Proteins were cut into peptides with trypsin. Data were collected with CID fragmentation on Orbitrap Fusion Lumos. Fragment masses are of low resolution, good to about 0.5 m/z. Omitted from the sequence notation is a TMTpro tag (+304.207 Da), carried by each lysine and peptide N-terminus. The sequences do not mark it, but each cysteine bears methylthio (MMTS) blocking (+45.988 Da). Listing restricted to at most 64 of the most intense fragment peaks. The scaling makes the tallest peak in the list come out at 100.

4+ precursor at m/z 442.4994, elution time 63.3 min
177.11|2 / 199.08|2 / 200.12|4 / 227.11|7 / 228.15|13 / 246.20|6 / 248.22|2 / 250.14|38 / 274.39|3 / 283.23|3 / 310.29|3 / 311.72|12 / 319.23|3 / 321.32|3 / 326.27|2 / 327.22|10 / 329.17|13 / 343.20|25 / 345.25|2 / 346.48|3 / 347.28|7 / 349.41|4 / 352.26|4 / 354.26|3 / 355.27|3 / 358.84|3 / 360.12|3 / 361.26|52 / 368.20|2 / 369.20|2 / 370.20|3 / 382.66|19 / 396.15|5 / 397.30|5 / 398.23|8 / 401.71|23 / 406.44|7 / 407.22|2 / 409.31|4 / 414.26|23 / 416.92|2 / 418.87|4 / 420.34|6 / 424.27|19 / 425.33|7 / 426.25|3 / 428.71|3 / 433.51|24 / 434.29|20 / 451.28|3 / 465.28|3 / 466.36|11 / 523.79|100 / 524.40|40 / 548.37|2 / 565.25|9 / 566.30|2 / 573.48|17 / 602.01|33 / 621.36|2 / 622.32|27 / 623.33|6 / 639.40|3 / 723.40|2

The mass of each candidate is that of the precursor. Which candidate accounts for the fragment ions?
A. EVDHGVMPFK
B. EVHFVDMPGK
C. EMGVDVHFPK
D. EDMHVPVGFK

Selected: C, EMGVDVHFPK.

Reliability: 0.99
Ions assigned:
361.26 b4 2+
382.66 y7 3+
401.71 y8 3+
451.28 y1
466.36 y5 2+
523.79 y6 2+
548.37 y2
565.25 b2
566.30 b2 isotope
573.48 y7 2+
602.01 y8 2+
622.32 b3
623.33 b3 isotope